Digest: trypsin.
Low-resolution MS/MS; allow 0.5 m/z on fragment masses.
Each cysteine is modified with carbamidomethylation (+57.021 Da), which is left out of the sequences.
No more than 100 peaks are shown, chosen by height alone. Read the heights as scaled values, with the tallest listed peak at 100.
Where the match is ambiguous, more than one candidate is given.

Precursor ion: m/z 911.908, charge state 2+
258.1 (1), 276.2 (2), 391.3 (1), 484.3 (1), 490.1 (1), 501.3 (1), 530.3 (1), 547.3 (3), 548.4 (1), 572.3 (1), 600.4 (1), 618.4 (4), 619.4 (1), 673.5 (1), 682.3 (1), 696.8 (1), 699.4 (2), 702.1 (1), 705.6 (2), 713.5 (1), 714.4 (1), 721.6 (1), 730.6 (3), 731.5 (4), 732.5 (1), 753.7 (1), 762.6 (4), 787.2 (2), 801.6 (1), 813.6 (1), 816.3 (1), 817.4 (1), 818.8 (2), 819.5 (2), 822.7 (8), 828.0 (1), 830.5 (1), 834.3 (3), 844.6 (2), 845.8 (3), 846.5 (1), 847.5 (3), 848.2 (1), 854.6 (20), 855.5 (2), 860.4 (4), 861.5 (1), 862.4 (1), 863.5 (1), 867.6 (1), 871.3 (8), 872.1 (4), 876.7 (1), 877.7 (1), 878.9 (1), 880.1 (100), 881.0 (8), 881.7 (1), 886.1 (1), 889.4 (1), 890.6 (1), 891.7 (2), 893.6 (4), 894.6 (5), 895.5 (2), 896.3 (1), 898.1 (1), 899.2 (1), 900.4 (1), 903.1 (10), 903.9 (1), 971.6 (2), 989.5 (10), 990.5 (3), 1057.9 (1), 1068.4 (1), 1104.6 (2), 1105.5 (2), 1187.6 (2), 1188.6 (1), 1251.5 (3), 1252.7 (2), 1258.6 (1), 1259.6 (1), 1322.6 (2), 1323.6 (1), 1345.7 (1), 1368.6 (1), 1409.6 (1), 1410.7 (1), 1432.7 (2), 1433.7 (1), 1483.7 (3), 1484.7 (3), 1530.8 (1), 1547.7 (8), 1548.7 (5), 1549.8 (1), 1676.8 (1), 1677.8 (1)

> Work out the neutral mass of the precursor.
1821.801 Da [(m/z − 1.00728) × 2].

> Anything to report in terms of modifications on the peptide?
Yes, the following: oxidation on M7.

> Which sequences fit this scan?
DALNSAM[Oxidation]DEELARDEK (confidence 0.99)

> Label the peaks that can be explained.
y4	547.3
y4 isotope	548.4
y5	618.4
y5 isotope	619.4
y12++	705.6
y6	731.5
y6 isotope	732.5
y13++	762.6
y14++	818.8
b8	834.3
y15++	854.6
y7	860.4
y7 isotope	861.5
prec-H2O++	903.1
y8	989.5
y8 isotope	990.5
y9	1104.6
y9 isotope	1105.5
b11-H2O	1187.6
y10	1251.5
y10 isotope	1252.7
b14	1547.7
b14 isotope	1548.7

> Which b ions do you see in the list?
b8 and b14.

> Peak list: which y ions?
y4, y5, y6, y7, y8, y9, y10, y12, y13, y14 and y15.

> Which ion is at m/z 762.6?
Ion: y13++. m/z: 762.6. Corresponds to the last 13 residues (NSAMDEELARDEK), charge 2+.